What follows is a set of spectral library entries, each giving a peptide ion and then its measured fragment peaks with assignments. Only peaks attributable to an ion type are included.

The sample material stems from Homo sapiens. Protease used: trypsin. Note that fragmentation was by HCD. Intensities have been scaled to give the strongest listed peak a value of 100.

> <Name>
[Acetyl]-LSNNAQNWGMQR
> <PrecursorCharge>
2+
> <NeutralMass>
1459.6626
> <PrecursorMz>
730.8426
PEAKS
Peak: 175.120 / 36.3 (y1)
Peak: 229.094 / 16.5 (int. NN)
Peak: 243.135 / 11.8 (b2)
Peak: 303.180 / 28.5 (y2)
Peak: 434.220 / 13.6 (y3)
Peak: 454.197 / 11.7 (b4-NH3)
Peak: 471.223 / 11.6 (b4)
Peak: 491.241 / 100.0 (y4)
Peak: 525.228 / 11.7 (b5-NH3)
Peak: 542.259 / 10.9 (b5)
Peak: 677.320 / 59.2 (y5)
Peak: 791.364 / 87.8 (y6)
Peak: 902.395 / 13.9 (y7-NH3)
Peak: 919.425 / 90.5 (y7)
Peak: 990.465 / 72.7 (y8)
Peak: 1104.493 / 27.6 (y9)
Peak: 1218.542 / 23.0 (y10)
ID confidence: 99%

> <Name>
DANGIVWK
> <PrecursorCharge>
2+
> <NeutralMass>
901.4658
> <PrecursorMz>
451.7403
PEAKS
Peak: 129.102 / 14.6 (y1-H2O)
Peak: 130.086 / 17.8 (y1-NH3)
Peak: 147.113 / 30.4 (y1)
Peak: 159.076 / 100.0 (a2)
Peak: 159.091 / 18.6 (imm W)
Peak: 171.113 / 4.0 (int. GI)
Peak: 172.072 / 10.4 (int. NG)
Peak: 187.071 / 25.5 (b2)
Peak: 270.182 / 4.0 (int. GIV)
Peak: 285.156 / 22.6 (int. NGI)
Peak: 315.181 / 4.8 (y2-H2O)
Peak: 316.164 / 7.9 (y2-NH3)
Peak: 333.192 / 53.2 (y2)
Peak: 358.136 / 6.5 (b4)
Peak: 384.223 / 7.2 (int. NGIV)
Peak: 432.260 / 31.9 (y3)
Peak: 545.343 / 4.2 (y4)
Peak: 602.365 / 23.8 (y5)
Peak: 699.380 / 11.6 (y6-NH3)
Peak: 716.409 / 29.1 (y6)
ID confidence: 99%

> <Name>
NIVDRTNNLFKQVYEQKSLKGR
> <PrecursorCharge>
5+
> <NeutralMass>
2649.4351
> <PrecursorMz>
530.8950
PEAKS
Peak: 120.081 / 17.5 (imm F)
Peak: 136.076 / 18.3 (imm Y)
Peak: 185.165 / 47.9 (int. IV-CO)
Peak: 200.139 / 100.0 (a2)
Peak: 213.160 / 19.5 (int. IV)
Peak: 228.134 / 18.8 (b2)
Peak: 232.140 / 12.8 (y2)
Peak: 280.679 / 13.1 (y5²⁺)
Peak: 360.235 / 15.3 (y3)
Peak: 399.751 / 13.9 (y7-H2O²⁺)
Peak: 400.244 / 19.3 (y7-NH3²⁺)
Peak: 473.325 / 15.0 (y4)
Peak: 554.810 / 27.4 (y9²⁺)
Peak: 560.352 / 60.1 (y5)
Peak: 604.344 / 18.0 (y10²⁺)
Peak: 659.369 / 14.1 (y11-H2O²⁺)
Peak: 659.862 / 30.5 (y11-NH3²⁺)
Peak: 668.373 / 17.1 (y11²⁺)
Peak: 688.445 / 15.6 (y6)
Peak: 732.420 / 21.1 (y12²⁺)
Peak: 813.423 / 15.4 (b7)
ID confidence: 99%

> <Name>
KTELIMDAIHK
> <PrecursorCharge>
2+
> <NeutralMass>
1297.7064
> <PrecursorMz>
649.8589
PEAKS
Peak: 101.108 / 6.3 (a1)
Peak: 110.072 / 46.1 (imm H)
Peak: 129.102 / 100.0 (y1-H2O)
Peak: 130.086 / 8.1 (y1-NH3)
Peak: 147.113 / 15.2 (y1)
Peak: 230.150 / 7.1 (b2)
Peak: 266.161 / 15.7 (y2-H2O)
Peak: 284.172 / 25.9 (y2)
Peak: 468.294 / 7.5 (y4)
Peak: 640.855 / 8.8 (prec-H2O²⁺)
Peak: 641.347 / 7.4 (prec-NH3²⁺)
Peak: 714.361 / 14.0 (y6)
Peak: 827.443 / 10.6 (y7)
Peak: 1015.548 / 8.6 (b9)
Peak: 1069.571 / 8.8 (y9)
Peak: 1170.621 / 12.4 (y10)
ID confidence: 99%

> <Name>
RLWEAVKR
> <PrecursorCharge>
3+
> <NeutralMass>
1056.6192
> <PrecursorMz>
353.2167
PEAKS
Peak: 157.110 / 9.2 (y1-H2O)
Peak: 159.093 / 33.0 (imm W)
Peak: 175.120 / 60.9 (y1)
Peak: 201.646 / 14.0 (y3²⁺)
Peak: 228.640 / 10.3 (b3²⁺)
Peak: 237.165 / 49.9 (y4²⁺)
Peak: 242.199 / 15.1 (a2)
Peak: 270.194 / 39.6 (b2)
Peak: 286.189 / 10.3 (y2-NH3)
Peak: 292.682 / 13.5 (y5-H2O²⁺)
Peak: 303.216 / 86.4 (y2)
Peak: 347.213 / 11.7 (prec-H2O³⁺)
Peak: 402.285 / 80.5 (y3)
Peak: 428.276 / 23.0 (a3)
Peak: 451.271 / 7.9 (y7²⁺)
Peak: 456.272 / 78.7 (b3)
Peak: 473.323 / 100.0 (y4)
Peak: 557.322 / 20.7 (a4)
Peak: 584.356 / 16.8 (y5-H2O)
Peak: 585.317 / 97.3 (b4)
Peak: 602.367 / 30.3 (y5)
Peak: 628.361 / 8.2 (a5)
Peak: 656.356 / 44.0 (b5)
ID confidence: 99%